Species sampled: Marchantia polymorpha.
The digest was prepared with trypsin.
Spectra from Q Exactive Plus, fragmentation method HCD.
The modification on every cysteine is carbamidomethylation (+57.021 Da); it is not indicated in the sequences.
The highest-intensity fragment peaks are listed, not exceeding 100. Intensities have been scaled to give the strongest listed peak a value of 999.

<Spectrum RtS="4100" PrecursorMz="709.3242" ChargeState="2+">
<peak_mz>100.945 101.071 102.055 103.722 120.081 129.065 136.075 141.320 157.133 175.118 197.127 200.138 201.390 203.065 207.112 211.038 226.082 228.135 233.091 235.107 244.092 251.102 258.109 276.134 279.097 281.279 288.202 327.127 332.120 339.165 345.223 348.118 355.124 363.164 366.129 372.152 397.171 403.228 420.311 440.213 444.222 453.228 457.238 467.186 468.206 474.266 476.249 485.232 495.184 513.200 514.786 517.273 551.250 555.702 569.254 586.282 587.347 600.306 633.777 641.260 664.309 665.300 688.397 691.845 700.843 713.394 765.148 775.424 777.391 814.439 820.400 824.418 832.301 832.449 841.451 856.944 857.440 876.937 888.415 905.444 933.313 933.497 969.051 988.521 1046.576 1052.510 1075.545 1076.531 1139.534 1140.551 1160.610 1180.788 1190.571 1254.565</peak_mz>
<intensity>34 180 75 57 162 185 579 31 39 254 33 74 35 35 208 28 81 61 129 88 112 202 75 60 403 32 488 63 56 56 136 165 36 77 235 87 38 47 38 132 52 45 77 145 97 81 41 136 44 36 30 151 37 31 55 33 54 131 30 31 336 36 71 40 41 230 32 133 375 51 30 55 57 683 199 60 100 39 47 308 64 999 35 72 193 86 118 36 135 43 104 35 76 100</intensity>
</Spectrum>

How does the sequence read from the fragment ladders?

Precursor m/z 709.3242 at 2+ works out to 1416.634 Da neutral mass.

Here is the y series, read from the C-terminus and starting from water plus a proton (19.018):
y1 175.118: +156.100 = R
y2 288.202: +113.084 = L/I
y3 403.228: +115.026 = D
y4 517.273: +114.045 = N
y5 664.309: +147.036 = M(+15.99)
y6 777.391: +113.082 = L/I
y7 905.444: +128.053 = Q
y8 1052.510: +147.066 = F
y10 1254.565: +202.055 = possibly D + S
Subtracting the last y ion from MH+: 163.08 = Y

b ions: N-terminus first, starting mass one proton (1.007):
b2 279.097: +278.090 = possibly D + Y, or F + M, or M + M(+15.99)
b3 366.129: +87.032 = S
b4 513.200: +147.071 = F
b5 641.260: +128.060 = Q

The complement of y 1254.565 lies 115.01 from b 279.097: D

Calculated mass 1416.634 Da; matched peptide YDSFQIM[Oxidation]NDIR. The mass differences alone cannot distinguish L from I.

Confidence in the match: confident
Peak assignments:
- 175.12: y1+
- 288.20: y2+
- 403.23: y3+
- 517.27: y4+
- 664.31: y5+
- 777.39: y6+
- 905.44: y7+
- 453.23: y7++
- 1052.51: y8+
- 1254.57: y10+
- 279.10: b2+
- 366.13: b3+
- 513.20: b4+
- 641.26: b5+
- 600.31: y5-CH4SO+
- 713.39: y6-CH4SO+
- 841.45: y7-CH4SO+
- 888.42: y7-NH3+
- 444.22: y7-H2O++
- 988.52: y8-CH4SO+
- 1075.55: y9-CH4SO+
- 1190.57: y10-CH4SO+
- 348.12: b3-H2O+
- 495.18: b4-H2O+
- 251.10: a2+
- 363.16: internal-SFQ
- 476.25: internal-SFQI
- 101.07: imm. Q
- 120.08: imm. F
- 136.08: imm. Y
Likely also present: GAENLTGSTLEGLR, 2+, precursor 709.37. Ions: b2+ 129.07, b3+ 258.11, y3+ 345.22, b4+ 372.15, y4+ 474.27, b5+ 485.23, b6+ 586.28, y5+ 587.35, y6+ 688.40, y7+ 775.42, y8+ 832.45, y9+ 933.50, y10+ 1046.58